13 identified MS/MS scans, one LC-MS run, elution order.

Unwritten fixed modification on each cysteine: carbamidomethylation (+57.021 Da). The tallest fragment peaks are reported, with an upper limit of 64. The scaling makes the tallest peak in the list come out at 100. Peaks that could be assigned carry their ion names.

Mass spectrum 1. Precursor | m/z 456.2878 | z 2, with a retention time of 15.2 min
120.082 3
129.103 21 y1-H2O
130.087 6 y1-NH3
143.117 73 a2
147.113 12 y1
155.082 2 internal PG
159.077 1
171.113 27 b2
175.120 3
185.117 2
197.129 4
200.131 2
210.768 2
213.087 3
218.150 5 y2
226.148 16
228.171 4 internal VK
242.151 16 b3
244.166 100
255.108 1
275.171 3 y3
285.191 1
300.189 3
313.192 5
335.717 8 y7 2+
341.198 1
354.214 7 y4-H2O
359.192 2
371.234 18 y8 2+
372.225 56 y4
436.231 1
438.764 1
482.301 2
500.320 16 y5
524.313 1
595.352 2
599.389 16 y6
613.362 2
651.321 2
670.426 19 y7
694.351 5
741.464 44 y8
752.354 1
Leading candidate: GIAAVKPGAK
Conf.: very high
Molecular formula: C41H74N12O11 | Error: +1.1 ppm | Species: Brucella abortus | Order not fixed by the main ion series: G1-I2

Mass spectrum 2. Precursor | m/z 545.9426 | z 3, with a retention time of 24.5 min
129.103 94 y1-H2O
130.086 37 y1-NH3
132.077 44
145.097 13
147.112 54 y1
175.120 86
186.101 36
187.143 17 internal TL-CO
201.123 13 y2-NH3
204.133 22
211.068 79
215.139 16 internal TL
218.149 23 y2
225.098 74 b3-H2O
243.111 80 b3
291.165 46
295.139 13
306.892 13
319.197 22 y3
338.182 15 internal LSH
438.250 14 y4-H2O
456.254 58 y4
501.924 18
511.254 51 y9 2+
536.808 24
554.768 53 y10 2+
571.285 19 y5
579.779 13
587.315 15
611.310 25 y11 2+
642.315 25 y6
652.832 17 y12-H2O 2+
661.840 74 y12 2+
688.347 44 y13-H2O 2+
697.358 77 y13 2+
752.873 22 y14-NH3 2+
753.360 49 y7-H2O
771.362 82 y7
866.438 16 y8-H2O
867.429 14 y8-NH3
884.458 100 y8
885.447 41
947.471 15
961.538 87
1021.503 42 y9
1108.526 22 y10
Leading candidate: GGQATLSHLEADHTAK
Conf.: very high
Molecular formula: C68H110N22O25 | Error: +2.9 ppm | Species: Brucella abortus | Order not fixed by the main ion series: G1-Q3

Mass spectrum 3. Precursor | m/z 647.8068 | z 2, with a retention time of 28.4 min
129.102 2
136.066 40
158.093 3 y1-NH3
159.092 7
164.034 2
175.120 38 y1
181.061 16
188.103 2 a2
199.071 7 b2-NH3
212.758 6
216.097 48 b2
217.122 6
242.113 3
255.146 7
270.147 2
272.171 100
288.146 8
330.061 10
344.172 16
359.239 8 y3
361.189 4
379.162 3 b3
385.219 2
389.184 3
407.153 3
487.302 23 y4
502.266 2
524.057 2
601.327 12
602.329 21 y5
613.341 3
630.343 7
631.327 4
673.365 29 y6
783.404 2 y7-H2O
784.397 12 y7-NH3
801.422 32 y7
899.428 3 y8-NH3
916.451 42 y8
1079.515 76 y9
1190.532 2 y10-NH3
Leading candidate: SQYDQADQALR
Conf.: very high
Molecular formula: C53H83N17O21 | Error: +3.2 ppm | Species: Brucella abortus | Order not fixed by the main ion series: S1-Q2, A9-L10

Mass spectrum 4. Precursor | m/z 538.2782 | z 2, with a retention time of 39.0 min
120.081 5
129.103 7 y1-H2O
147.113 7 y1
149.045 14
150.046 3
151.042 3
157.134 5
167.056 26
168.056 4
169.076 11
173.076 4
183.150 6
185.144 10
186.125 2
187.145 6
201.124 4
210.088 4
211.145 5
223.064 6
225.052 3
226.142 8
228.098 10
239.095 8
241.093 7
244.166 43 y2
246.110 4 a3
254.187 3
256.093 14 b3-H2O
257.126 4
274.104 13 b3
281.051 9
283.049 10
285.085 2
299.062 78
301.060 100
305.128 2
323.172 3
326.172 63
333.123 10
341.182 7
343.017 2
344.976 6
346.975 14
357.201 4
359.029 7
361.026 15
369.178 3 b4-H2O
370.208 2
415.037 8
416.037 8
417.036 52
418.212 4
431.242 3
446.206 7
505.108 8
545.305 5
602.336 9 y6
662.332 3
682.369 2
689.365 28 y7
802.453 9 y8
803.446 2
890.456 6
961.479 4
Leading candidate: DGTISGGMIPK
Conf.: very high
Molecular formula: C45H78N12O16S | Error: +3.6 ppm | Species: Brucella abortus | Order not fixed by the main ion series: D1-T3, G6-I9

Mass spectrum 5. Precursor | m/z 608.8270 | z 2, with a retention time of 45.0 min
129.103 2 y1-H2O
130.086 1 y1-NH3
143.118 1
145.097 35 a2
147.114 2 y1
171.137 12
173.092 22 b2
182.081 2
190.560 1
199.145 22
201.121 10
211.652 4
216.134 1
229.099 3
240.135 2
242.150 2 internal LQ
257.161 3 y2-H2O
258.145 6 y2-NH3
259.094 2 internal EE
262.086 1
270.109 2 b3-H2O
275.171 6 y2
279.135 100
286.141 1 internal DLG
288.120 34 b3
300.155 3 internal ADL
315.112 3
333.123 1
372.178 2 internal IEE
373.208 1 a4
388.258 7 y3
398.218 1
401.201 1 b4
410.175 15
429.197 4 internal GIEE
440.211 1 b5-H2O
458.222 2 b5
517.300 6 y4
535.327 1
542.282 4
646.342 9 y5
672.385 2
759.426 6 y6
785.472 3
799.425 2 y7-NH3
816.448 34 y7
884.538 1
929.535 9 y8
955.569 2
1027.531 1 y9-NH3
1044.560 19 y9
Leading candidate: TADLGIEELQK
Conf.: very high
Molecular formula: C52H89N13O20 | Error: +3.9 ppm | Species: Brucella abortus | Order not fixed by the main ion series: T1-A2

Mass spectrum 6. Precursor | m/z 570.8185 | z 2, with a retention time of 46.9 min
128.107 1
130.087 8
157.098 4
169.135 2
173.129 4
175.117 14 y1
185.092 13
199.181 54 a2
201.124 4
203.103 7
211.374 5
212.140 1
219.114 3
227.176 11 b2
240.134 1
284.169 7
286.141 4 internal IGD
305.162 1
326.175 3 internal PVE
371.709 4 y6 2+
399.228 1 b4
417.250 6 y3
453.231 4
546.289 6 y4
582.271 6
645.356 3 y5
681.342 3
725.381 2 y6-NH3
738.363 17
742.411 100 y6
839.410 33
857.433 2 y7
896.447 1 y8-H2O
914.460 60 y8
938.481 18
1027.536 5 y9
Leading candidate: LIGDPVELER
Conf.: very high
Molecular formula: C50H85N13O17 | Error: +3.3 ppm | Species: Brucella abortus | Order not fixed by the main ion series: L8-E9

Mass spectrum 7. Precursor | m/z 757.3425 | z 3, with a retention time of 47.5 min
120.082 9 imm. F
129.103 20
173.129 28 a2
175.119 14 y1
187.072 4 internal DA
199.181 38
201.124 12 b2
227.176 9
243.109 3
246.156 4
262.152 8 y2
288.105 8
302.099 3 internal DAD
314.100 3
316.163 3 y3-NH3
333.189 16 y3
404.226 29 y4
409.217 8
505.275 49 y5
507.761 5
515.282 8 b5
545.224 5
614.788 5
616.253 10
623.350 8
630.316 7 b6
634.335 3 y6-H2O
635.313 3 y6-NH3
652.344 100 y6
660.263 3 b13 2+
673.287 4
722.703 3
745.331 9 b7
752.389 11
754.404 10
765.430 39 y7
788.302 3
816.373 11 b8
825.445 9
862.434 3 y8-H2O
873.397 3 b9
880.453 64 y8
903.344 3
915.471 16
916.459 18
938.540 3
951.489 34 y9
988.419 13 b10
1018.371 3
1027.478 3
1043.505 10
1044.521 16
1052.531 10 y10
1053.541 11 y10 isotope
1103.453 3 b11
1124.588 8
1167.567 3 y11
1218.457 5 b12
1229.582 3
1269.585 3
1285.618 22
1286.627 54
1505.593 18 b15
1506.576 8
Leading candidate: SIKDADDAGDDDTADIFTAASR
Conf.: very high
Molecular formula: C92H144N26O41 | Error: +3.3 ppm | Species: Brucella abortus | Order not fixed by the main ion series: S1-I2, K3-A5

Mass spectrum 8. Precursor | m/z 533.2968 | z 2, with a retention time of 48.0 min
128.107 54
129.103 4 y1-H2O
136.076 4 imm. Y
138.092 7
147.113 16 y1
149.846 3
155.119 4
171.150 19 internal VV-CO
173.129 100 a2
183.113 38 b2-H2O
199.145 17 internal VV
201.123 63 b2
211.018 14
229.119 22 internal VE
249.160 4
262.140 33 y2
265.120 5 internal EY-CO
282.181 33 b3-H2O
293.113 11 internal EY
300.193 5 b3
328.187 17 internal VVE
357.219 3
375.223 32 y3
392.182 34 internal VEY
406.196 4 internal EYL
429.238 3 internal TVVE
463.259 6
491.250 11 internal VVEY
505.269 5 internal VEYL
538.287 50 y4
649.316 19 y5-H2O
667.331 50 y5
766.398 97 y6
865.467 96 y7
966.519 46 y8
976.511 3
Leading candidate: VTVVEYLDK
Conf.: very high
Molecular formula: C49H80N10O16 | Error: +3.4 ppm | Species: Brucella abortus | Order not fixed by the main ion series: none

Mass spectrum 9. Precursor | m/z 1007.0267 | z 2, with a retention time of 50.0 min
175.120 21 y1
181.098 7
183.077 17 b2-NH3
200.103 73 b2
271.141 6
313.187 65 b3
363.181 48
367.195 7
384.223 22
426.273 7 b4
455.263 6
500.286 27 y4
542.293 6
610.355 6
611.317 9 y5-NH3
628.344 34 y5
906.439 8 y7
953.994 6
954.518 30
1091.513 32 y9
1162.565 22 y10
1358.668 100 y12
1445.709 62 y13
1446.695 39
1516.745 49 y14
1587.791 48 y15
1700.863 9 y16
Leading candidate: AQIIAASPVAGQYDQPLDR
Conf.: very high
Molecular formula: C88H141N25O29 | Error: +3.1 ppm | Species: Brucella abortus | Order not fixed by the main ion series: A1-Q2, P8-V9, G11-Q12, Y13-D14, P16-D18

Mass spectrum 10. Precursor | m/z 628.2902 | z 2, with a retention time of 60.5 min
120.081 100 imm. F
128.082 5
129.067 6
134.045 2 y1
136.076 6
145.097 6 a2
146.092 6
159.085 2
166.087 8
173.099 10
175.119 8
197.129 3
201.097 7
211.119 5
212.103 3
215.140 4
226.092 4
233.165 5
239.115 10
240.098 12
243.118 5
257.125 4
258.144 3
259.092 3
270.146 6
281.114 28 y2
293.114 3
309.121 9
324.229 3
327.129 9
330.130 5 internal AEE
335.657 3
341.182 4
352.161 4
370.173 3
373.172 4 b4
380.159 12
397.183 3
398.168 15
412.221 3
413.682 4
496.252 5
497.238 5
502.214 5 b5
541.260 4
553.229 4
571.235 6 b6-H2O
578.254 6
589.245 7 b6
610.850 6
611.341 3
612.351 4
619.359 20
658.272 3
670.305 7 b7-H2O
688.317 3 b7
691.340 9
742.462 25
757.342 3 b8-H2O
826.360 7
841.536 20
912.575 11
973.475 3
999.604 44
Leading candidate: TAAEESVSSLFD
Conf.: very high
Molecular formula: C53H82N12O23 | Error: +3.4 ppm | Species: Brucella abortus | Order not fixed by the main ion series: T1-E4, S8-L10
Probable second peptide in the scan: QQSAVIPLLMR [z=2] - 175.12: y1, 257.13: b2, 742.46: y6, 841.54: y7, 912.58: y8, 999.60: y9

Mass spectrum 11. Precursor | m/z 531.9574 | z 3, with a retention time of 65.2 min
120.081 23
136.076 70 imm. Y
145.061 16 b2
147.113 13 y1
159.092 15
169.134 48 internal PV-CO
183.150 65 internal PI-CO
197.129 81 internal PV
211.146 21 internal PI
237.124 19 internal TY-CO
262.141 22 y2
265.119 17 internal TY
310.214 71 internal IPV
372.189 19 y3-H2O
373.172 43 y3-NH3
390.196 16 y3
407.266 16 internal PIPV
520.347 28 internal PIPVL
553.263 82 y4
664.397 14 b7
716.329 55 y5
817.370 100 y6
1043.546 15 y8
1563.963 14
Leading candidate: GSPIPVLITYYQDK
Conf.: very high
Molecular formula: C75H116N16O22 | Error: +3.4 ppm | Species: Brucella abortus | Order not fixed by the main ion series: G1-S2, P3-V6

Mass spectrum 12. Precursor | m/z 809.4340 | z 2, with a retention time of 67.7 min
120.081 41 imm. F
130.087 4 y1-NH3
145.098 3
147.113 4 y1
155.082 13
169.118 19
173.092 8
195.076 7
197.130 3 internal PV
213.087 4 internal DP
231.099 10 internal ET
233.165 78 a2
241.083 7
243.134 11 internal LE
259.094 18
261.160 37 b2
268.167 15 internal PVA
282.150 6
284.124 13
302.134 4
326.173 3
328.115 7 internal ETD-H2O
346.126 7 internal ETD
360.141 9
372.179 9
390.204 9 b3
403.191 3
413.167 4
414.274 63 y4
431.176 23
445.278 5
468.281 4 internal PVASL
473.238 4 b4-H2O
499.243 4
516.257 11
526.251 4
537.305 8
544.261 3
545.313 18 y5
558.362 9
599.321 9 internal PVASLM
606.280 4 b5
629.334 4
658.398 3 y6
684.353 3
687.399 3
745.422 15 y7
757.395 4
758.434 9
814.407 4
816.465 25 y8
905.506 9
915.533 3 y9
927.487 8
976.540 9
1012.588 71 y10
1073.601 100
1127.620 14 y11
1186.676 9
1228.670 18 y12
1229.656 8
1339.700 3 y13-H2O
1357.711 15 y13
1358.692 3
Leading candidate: FLETDPVASLMPAVK
Conf.: very high
Molecular formula: C74H120N16O22S | Error: +3.1 ppm | Species: Brucella abortus | Order not fixed by the main ion series: F1-L2, P12-V14
Probable second peptide in the scan: ATEELPAFAELQGLK [z=2] - 173.09: b2, 302.13: b3, 431.18: b4, 445.28: y4, 544.26: b5, 558.36: y5, 905.51: y8, 1073.60: y10

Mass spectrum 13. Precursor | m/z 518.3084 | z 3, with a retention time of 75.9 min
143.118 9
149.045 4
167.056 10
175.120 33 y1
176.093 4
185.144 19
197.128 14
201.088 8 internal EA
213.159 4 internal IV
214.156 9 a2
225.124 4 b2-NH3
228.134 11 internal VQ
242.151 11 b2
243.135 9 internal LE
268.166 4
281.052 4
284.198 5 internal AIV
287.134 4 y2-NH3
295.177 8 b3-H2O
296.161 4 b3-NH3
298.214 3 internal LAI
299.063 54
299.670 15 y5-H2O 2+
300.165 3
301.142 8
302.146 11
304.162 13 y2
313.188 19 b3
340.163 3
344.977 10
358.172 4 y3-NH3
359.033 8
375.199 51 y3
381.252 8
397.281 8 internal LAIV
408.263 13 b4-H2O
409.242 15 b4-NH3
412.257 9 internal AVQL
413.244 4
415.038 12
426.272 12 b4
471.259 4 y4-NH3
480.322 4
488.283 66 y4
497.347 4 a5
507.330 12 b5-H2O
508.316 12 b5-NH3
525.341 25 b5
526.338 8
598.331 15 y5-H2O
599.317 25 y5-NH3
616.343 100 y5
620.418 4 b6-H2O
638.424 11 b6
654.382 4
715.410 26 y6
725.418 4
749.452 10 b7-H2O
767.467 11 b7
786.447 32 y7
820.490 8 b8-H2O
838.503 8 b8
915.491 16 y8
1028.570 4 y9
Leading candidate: QLAIVLEAVQLAER
Conf.: very high
Molecular formula: C69H121N19O21 | Error: +3.2 ppm | Species: Brucella abortus | Order not fixed by the main ion series: Q1-L2

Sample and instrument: Derived from Brucella abortus. Conditions of this sample: strain: 104-M; material: cells. Digestion: trypsin. Acquired on Q Exactive.